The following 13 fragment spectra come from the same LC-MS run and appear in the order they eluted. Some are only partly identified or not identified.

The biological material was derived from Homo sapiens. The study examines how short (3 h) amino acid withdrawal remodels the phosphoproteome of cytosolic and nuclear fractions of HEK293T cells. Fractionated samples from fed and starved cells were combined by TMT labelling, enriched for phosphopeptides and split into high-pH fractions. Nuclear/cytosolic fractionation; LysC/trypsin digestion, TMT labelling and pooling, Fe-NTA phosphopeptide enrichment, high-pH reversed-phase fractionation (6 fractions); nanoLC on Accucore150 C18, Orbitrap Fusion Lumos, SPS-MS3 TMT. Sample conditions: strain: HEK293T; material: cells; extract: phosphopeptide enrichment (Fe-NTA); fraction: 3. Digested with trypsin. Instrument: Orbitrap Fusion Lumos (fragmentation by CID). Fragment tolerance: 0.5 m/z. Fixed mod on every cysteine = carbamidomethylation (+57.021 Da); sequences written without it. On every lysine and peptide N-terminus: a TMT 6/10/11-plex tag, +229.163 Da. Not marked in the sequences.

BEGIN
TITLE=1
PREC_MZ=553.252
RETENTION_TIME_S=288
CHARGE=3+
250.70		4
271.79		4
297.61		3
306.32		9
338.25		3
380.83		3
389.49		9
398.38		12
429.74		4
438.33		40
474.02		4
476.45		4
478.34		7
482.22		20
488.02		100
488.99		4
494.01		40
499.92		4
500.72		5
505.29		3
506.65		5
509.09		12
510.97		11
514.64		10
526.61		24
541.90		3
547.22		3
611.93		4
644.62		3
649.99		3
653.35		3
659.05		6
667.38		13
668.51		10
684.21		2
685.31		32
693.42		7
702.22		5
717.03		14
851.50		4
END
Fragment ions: 685.31 [y5]; 271.79 [b2²⁺ +RR]; 667.38 [y5-H2O]; 851.50 [y7-H3PO4]; 306.32 [b3-H3PO4²⁺]; 438.33 [b5-H3PO4²⁺]; 526.61 [b6-H2O²⁺]; 649.99 [b8-H3PO4²⁺]; 693.42 [b9-H3PO4²⁺]
Peptide candidates:
- RRS[Phospho]PS[Phospho]PYYSR (prob. 95%)
PTMs: phosphorylation on S3 and phosphorylation on S5
Calculated mass: 1656.7378 Da
Explained intensity: 30%
Bond coverage: 2 of 9

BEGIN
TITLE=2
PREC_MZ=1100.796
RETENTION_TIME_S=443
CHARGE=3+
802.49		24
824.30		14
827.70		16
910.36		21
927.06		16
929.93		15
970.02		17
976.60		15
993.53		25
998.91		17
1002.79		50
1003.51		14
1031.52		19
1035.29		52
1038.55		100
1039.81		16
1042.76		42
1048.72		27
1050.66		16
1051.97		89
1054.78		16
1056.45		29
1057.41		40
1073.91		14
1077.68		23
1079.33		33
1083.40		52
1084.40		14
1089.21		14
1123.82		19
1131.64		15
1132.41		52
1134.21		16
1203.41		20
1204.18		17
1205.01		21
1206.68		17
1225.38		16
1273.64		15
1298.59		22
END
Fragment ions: 1083.40 [y19²⁺]; 1132.41 [y20²⁺ +P]; 910.36 [b6]; 1038.55 [b7 +Q]; 1298.59 [b9 +PY]; 1048.72 [b16²⁺]
Peptide candidates:
- QSSYSQQPYNNQGQQQNM[Oxidation]ESSGS[Phospho]QGGR (prob. 30%)
- QSSYSQQPYNNQGQQQNM[Oxidation]ESS[Phospho]GSQGGR (prob. 30%)
- QSSYSQQPYNNQGQQQNM[Oxidation]ES[Phospho]SGSQGGR (prob. 30%)

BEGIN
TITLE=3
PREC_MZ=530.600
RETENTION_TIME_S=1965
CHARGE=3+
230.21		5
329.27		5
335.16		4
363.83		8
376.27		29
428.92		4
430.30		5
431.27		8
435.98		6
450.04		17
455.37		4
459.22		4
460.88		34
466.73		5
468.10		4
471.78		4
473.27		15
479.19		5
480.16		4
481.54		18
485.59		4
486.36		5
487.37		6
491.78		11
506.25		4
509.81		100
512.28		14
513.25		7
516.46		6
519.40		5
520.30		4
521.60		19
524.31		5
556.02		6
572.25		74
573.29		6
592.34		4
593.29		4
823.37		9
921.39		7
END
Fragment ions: 329.27 [y6²⁺]; 921.39 [y8 +PS[Phospho]]; 509.81 [y9²⁺ +P]; 572.25 [b3 +QDV]; 363.83 [y7-H3PO4²⁺]; 823.37 [y8-H3PO4]; 466.73 [b7-H3PO4²⁺]; 460.88 [y9-H3PO4²⁺ or y8²⁺]; 473.27 [y4 or b2]; 573.29 [b3 iso1]
Peptide candidates:
- QDVPPS[Phospho]PSQVAR (prob. 80%)
- QDVPPSPS[Phospho]QVAR (prob. 10%)

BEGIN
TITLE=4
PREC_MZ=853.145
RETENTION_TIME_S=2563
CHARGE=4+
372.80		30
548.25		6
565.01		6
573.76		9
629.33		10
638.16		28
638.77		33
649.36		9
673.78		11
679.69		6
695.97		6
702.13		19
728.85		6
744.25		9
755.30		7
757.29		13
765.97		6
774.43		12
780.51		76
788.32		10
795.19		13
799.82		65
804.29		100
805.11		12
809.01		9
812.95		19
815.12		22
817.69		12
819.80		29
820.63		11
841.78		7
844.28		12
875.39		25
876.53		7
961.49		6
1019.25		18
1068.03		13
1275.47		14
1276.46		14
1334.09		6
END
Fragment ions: 548.25 [y3 +ATK]; 649.36 [y4 +T]; 875.39 [y6 +PE]; 1068.03 [y17²⁺]; 1334.09 [y22²⁺]; 629.33 [b4]; 744.25 [b5 +D]; 372.80 [b5²⁺]; 815.12 [b6 +A]; 573.76 [b9²⁺ +PFS]; 1275.47 [b10 +E]; 638.77 [b10²⁺]; 765.97 [b13²⁺ +PGT]; 728.85 [b18³⁺]; 679.69 [y17-H3PO4³⁺]; 695.97 [b18-H3PO4³⁺]; 1019.25 [y16²⁺ or y17-H3PO4²⁺]; 876.53 [y6 iso1]
Peptide candidates:
- RGEGDAPFSEPGTTS[Phospho]TQRPSS[Phospho]PETATK (prob. 30%)
- RGEGDAPFSEPGTTSTQRPS[Phospho]S[Phospho]PETATK (prob. 15%)
- RGEGDAPFSEPGTTST[Phospho]QRPSS[Phospho]PETATK (prob. 10%)
- RGEGDAPFSEPGTT[Phospho]STQRPSS[Phospho]PETATK (prob. 10%)

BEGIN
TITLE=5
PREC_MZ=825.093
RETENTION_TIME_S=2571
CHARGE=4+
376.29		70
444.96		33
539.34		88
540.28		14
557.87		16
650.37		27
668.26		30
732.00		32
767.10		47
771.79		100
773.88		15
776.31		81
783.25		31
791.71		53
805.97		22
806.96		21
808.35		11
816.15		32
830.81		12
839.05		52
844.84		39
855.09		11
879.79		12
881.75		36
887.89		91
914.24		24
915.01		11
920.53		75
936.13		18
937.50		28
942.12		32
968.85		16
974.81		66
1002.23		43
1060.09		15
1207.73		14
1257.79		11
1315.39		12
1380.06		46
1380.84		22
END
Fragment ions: 376.29 [y1 +K]; 539.34 [y2 +Y]; 668.26 [y3 +E]; 783.25 [y4 +D]; 444.96 [b7²⁺]; 557.87 [b9²⁺ +PE]; 732.00 [b12²⁺ +GQY]; 879.79 [b14²⁺ +S[Phospho]E]; 937.50 [b15²⁺ +D]; 1002.23 [b16²⁺ +E]; 1257.79 [b20²⁺]; 1315.39 [b21²⁺ +D]; 1380.06 [b22²⁺ +E]; 830.81 [b14-H3PO4²⁺]; 650.37 [b11²⁺ or y3-H2O]; 540.28 [y2 iso1]
Peptide candidates:
- GLM[Oxidation]AGGRPEGQYS[Phospho]EDEDTDT[Phospho]DEYK (prob. 30%)
- GLM[Oxidation]AGGRPEGQYS[Phospho]EDEDT[Phospho]DTDEYK (prob. 25%)
- GLM[Oxidation]AGGRPEGQY[Phospho]SEDEDTDT[Phospho]DEYK (prob. 20%)
- GLM[Oxidation]AGGRPEGQY[Phospho]SEDEDT[Phospho]DTDEYK (prob. 15%)

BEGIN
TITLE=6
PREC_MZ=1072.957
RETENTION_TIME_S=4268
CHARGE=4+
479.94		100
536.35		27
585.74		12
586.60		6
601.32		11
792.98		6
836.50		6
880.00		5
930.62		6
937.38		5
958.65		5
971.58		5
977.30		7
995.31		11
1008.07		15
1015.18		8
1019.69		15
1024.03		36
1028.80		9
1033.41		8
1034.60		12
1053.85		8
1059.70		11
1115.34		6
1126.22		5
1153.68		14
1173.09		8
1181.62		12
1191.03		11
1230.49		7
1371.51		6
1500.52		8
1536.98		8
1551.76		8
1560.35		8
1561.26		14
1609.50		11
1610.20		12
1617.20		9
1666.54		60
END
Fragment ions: 958.65 [y4]; 479.94 [y4²⁺]; 536.35 [y5²⁺ +I]; 792.98 [y10²⁺]; 836.50 [y11²⁺ +S]; 880.00 [y12²⁺ +S]; 995.31 [y14²⁺ +DD]; 1059.70 [y15²⁺ +E]; 1181.62 [y17²⁺ +DE]; 930.62 [y20³⁺ +MS[Phospho]E]; 1371.51 [b9]; 1500.52 [b10 +E]; 1609.50 [b25²⁺]; 1666.54 [b26²⁺ +I]; 1053.85 [y5-H2O]; 1617.20 [b26-H3PO4²⁺]; 1153.68 [y25³⁺ or y6-NH3]
Peptide candidates:
- EVEEDS[Phospho]EDEEMS[Phospho]EDEEDDSSGEEVVIPQKK (prob. 90%)
PTMs: phosphorylation on S6 and phosphorylation on S12
Calculated mass: 4287.8159 Da
Explained intensity: 56%
Bond coverage: 10 of 29

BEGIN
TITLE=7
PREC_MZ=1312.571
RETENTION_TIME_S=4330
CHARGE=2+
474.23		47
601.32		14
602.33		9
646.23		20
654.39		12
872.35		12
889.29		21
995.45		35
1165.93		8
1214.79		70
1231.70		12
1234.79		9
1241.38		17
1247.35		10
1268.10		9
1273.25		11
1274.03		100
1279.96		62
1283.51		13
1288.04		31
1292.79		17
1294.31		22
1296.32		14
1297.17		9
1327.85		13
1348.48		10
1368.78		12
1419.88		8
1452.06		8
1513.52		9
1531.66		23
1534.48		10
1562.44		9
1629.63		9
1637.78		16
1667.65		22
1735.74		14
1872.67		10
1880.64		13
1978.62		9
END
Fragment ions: 474.23 [y4]; 646.23 [y6 +GD]; 889.29 [y8 +QD]; 1348.48 [y12]; 1629.63 [y14 +NS[Phospho]]; 654.39 [b4]; 995.45 [b7 +PED]; 1735.74 [b13]; 872.35 [y8-NH3]; 1531.66 [y14-H3PO4]; 1872.67 [y17-H3PO4]; 1637.78 [b13-H3PO4]
Peptide candidates:
- LTPLPEDNS[Phospho]MNVDQDGDPSDR (prob. 90%)
PTMs: phosphorylation on S9
Calculated mass: 2623.1312 Da
Explained intensity: 29%
Bond coverage: 6 of 20

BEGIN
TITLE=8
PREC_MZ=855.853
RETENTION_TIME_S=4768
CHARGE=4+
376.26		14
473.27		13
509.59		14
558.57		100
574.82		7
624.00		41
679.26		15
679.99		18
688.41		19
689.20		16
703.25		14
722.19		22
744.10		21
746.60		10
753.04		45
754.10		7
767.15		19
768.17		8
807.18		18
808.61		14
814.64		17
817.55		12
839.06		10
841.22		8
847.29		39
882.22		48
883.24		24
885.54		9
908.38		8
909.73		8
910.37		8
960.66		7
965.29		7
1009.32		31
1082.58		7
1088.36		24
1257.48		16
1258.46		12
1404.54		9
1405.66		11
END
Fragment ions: 376.26 [y1 +K]; 473.27 [y2 +P]; 558.57 [y7²⁺]; 624.00 [y8²⁺ +M]; 688.41 [y9²⁺ +E]; 753.04 [y10²⁺ +E]; 817.55 [y11²⁺ +E]; 908.38 [y12²⁺ +T[Phospho]]; 965.29 [y13²⁺ +D]; 1009.32 [y14²⁺ +S]; 1082.58 [y15²⁺ +F]; 722.19 [y15³⁺]; 847.29 [y18³⁺ +PYD]; 767.15 [b5]; 882.22 [b6 +D]; 1257.48 [b9 +PYD]; 1404.54 [b10 +F]; 1088.36 [b16²⁺]; 574.82 [y8-H3PO4²⁺]; 909.73 [b14-H3PO4²⁺]; 509.59 [y6²⁺ or y7-H3PO4²⁺]; 814.64 [y17³⁺ or y18-H3PO4³⁺]; 885.54 [y19³⁺ or b13-H2O²⁺]; 768.17 [b5 iso1]; 883.24 [b6 iso1]; 1258.46 [b9 iso1]
Peptide candidates:
- DGDSYDPYDFSDT[Phospho]EEEMPQVHT[Phospho]PK (prob. 65%)
- DGDSYDPYDFS[Phospho]DTEEEMPQVHT[Phospho]PK (prob. 30%)

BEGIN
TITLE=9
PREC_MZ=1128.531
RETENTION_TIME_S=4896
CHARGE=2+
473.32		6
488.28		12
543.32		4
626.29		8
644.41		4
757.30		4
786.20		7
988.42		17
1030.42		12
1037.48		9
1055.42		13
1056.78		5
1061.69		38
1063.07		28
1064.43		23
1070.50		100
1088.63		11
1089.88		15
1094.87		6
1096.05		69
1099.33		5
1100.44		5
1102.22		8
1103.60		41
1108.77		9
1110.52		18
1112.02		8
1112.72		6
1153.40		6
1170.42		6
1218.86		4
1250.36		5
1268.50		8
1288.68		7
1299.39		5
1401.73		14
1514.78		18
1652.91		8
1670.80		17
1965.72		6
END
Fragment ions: 488.28 [y4]; 1268.50 [y11]; 543.32 [b3 +LLS]; 988.42 [b7]; 1103.60 [b8 +D]; 1288.68 [b10 +AN]; 1401.73 [b11 +I]; 1514.78 [b12 +L]; 644.41 [y6-H3PO4]; 1064.43 [y9-H2O]; 1670.80 [b14-H3PO4]
Peptide candidates:
- LLSSNEDDANILSS[Phospho]PTDR (prob. 80%)
- LLSSNEDDANILS[Phospho]SPTDR (prob. 10%)

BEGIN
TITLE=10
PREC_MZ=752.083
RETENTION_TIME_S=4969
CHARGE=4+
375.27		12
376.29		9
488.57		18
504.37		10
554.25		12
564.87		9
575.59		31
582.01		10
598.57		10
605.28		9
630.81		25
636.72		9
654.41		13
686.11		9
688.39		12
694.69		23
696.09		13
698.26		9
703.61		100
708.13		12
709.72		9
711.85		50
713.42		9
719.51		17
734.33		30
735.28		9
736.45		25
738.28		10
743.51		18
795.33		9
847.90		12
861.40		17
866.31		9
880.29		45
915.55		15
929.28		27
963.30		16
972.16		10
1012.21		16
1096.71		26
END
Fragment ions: 554.25 [y4]; 795.33 [y6 +QL]; 866.31 [y7 +A]; 575.59 [y10²⁺ +PSV]; 713.42 [b4-H3PO4]; 598.57 [b8-H3PO4²⁺]; 736.45 [b10-H3PO4²⁺]; 880.29 [b13-H3PO4²⁺]; 972.16 [b15-H3PO4²⁺]
Peptide candidates:
- DET[Phospho]RDGFYM[Oxidation]EDGDPSVAQLLHER (prob. 50%)
- DETRDGFYM[Oxidation]EDGDPS[Phospho]VAQLLHER (prob. 35%)

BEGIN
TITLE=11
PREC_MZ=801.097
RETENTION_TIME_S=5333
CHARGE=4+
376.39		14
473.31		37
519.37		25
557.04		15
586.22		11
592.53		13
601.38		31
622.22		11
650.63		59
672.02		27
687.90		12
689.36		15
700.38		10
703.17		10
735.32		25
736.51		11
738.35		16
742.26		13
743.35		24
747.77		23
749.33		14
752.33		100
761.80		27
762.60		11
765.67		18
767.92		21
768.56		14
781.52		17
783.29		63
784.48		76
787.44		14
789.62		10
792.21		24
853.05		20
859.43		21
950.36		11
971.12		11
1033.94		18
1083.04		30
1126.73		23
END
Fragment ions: 749.33 [y13²⁺]; 1083.04 [y19²⁺]; 1126.73 [y20²⁺ +S]; 622.22 [b4]; 735.32 [b5 +L]; 950.36 [b7 +SQ]; 853.05 [b14²⁺]; 700.38 [y13-H3PO4²⁺]; 736.51 [b5 iso1]
Peptide candidates:
- GYTALSQSPDENLVSLDSDS[Phospho]DGELGS[Phospho]R (prob. 15%)
- GYTALSQSPDENLVSLDS[Phospho]DSDGELGS[Phospho]R (prob. 15%)
- GYTALSQSPDENLVS[Phospho]LDSDSDGELGS[Phospho]R (prob. 10%)
- GYTALSQSPDENLVSLDS[Phospho]DS[Phospho]DGELGSR (prob. 5%)

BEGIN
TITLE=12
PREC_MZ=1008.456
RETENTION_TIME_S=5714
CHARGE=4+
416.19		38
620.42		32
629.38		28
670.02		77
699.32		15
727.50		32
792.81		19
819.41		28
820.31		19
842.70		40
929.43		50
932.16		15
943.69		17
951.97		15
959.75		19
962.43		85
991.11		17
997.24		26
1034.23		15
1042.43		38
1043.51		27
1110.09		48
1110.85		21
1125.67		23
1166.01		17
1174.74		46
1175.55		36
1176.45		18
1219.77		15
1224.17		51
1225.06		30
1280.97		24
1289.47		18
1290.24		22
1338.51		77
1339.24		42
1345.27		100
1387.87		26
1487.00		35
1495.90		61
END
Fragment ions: 819.41 [y7]; 962.43 [y17²⁺]; 1110.09 [y19²⁺ +S[Phospho]E]; 1224.17 [y21²⁺ +VE]; 1280.97 [y22²⁺ +I]; 1387.87 [y24²⁺ +VD]; 997.24 [y27³⁺ +GGT]; 416.19 [b2 +AD]; 699.32 [b5 +PGE]; 929.43 [b7 +DD]; 1042.43 [b8 +L]; 629.38 [b11²⁺ +GGT]; 1125.67 [y20-H3PO4²⁺]; 1289.47 [y23-H3PO4²⁺]; 1174.74 [y10 or y20²⁺]; 820.31 [y7 iso1]; 1043.51 [b8 iso1]
Peptide candidates:
- ADPGEDDLGGTVDIVES[Phospho]EPENDHGVELLDQNSSIR (prob. 80%)

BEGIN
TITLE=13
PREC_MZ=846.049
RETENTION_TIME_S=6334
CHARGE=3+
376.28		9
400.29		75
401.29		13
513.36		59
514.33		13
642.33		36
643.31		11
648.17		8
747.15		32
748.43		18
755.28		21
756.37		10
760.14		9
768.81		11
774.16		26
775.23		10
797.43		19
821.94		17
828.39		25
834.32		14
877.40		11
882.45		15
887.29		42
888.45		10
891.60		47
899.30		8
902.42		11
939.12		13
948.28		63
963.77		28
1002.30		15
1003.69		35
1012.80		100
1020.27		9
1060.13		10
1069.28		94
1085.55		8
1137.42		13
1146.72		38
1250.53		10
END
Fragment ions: 400.29 [y4]; 513.36 [y5 +L]; 642.33 [y6 +E]; 755.28 [y7 +L]; 902.42 [y8 +F]; 774.16 [b4]; 887.29 [b5 +I]; 1002.30 [b6 +D]; 760.14 [b11²⁺]; 891.60 [b13²⁺ +DF]; 948.28 [b14²⁺ +L]; 1012.80 [b15²⁺ +E]; 1069.28 [b16²⁺ +L]; 1085.55 [b7-H2O]; 768.81 [b12-H3PO4²⁺]; 899.30 [b14-H3PO4²⁺]; 939.12 [b14-H2O²⁺]; 963.77 [b15-H3PO4²⁺]; 1003.69 [b15-H2O²⁺]; 1020.27 [b16-H3PO4²⁺]; 1060.13 [b16-H2O²⁺]; 401.29 [y4 iso1]; 514.33 [y5 iso1]; 643.31 [y6 iso1]; 756.37 [y7 iso1]; 775.23 [b4 iso1]; 888.45 [b5 iso1]
Peptide candidates:
- S[Phospho]FTEIDTGDDEDFLELPGAR (prob. 55%)
- SFT[Phospho]EIDTGDDEDFLELPGAR (prob. 35%)